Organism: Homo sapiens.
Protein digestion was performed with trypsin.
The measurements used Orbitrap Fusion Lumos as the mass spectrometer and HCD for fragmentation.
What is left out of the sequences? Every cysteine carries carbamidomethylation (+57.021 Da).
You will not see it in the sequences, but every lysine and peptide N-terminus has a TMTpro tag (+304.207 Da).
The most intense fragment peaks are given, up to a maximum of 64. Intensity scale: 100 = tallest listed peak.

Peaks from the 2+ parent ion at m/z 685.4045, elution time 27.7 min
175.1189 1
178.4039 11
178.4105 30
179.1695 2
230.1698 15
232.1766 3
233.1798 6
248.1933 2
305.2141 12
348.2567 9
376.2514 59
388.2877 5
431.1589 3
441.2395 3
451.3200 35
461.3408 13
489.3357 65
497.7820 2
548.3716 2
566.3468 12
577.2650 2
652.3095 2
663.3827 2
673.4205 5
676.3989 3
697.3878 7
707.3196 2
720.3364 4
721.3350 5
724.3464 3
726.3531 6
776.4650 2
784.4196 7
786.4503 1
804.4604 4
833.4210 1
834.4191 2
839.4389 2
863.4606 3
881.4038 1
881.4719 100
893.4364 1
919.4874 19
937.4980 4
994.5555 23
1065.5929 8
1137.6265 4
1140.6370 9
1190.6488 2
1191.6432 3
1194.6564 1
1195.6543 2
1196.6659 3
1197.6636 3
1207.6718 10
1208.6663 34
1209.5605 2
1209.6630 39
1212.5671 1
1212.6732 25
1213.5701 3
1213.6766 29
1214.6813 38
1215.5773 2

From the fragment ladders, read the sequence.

The uncharged mass of the precursor at m/z 685.4045 (2+) is 1368.794 Da.

y ladder (C-terminus first), start = water + proton (19.018):
y1 451.3200: +432.3022 = K(+304.21)
y2 566.3468: +115.0268 = D
y3 697.3878: +131.0410 = M
y4 784.4196: +87.0318 = S
y5 881.4719: +97.0523 = P
y6 994.5555: +113.0836 = L/I
Step from the final y ion to the whole peptide (MH+): 375.25 = A with the terminal +304.21

Start at 1.007 (a proton) and follow the b series from the N-terminus:
b1 376.2514: +375.2441 = A with the terminal +304.21
b2 489.3357: +113.0843 = L/I
b4 673.4205: +184.0848 = possibly P + S (order not shown)
b5 804.4604: +131.0399 = M
b6 919.4874: +115.0270 = D
Final b -> MH+ less water: 432.30 = K(+304.21)

Calculated mass 1368.793 Da; matched peptide ALPSMDK. Caveat: nothing in these steps tells L from I.

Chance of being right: 0.99
Fragment annotation:
451.3200	y1
566.3468	y2
697.3878	y3
784.4196	y4
881.4719	y5
441.2395	y5(2+)
994.5555	y6
497.7820	y6(2+)
376.2514	b1
489.3357	b2
673.4205	b4
804.4604	b5
919.4874	b6
863.4606	y5-18
786.4503	b5-18
348.2567	a1
461.3408	a2
776.4650	a5
676.3989	p-18(2+)
431.1589	int PSMD
305.2141	whole tag